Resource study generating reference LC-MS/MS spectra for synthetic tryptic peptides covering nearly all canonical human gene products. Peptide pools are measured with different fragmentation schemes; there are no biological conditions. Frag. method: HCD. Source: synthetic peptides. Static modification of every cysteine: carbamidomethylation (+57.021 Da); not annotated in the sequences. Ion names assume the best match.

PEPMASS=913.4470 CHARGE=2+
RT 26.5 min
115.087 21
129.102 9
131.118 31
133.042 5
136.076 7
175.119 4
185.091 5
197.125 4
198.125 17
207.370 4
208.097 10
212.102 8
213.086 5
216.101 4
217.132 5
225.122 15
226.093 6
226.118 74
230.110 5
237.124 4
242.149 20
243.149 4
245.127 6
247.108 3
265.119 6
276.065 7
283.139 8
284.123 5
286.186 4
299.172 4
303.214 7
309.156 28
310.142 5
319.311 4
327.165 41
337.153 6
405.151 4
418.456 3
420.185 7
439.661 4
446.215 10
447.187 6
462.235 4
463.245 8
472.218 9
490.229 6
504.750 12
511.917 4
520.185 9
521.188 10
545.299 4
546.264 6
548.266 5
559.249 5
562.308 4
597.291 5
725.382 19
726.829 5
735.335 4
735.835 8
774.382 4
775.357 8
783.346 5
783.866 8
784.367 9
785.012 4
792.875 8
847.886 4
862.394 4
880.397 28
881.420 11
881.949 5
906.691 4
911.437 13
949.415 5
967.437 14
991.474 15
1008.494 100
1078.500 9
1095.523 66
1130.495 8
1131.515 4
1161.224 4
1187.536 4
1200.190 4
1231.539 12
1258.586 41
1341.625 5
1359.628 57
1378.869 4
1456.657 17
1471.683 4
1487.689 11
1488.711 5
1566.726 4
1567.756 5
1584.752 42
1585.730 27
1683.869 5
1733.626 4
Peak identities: y8 at 1008.49, internal QP at 226.12, y9 at 1095.52, y11 at 1359.63, y13 at 1584.75, internal PQT at 327.17, y10 at 1258.59, internal PQT-H2O at 309.16, b2 at 242.15, y5 at 725.38, internal QP-CO at 198.13, b2-NH3 at 225.12, y8-NH3 at 991.47, y7 at 911.44, y8^2+ at 504.75, y12 at 1487.69, y3-NH3 at 446.22, y13-NH3^2+ at 784.37, y9-NH3 at 1078.50, y1-H2O at 129.10, y13^2+ at 792.88, y3 at 463.25, y13-H2O^2+ at 783.87, y12-NH3^2+ at 735.84, immonium Y at 136.08, y2 at 303.21, internal PGEY at 447.19, internal TY at 265.12, internal PQTY at 490.23, internal SP at 185.09, internal PGE at 284.12, y11-H2O at 1341.63, immonium C(cam) at 133.04, y9^2+ at 548.27, internal TY-CO at 237.12, y13-H2O at 1566.73, y4 at 562.31, y2-NH3 at 286.19, internal TY-H2O at 247.11
ID: LQPQTYSPGEYVCRK
Confidence: 99%
Also possible: n/a
Formula: C80H124N22O25S
Matched intensity: 62%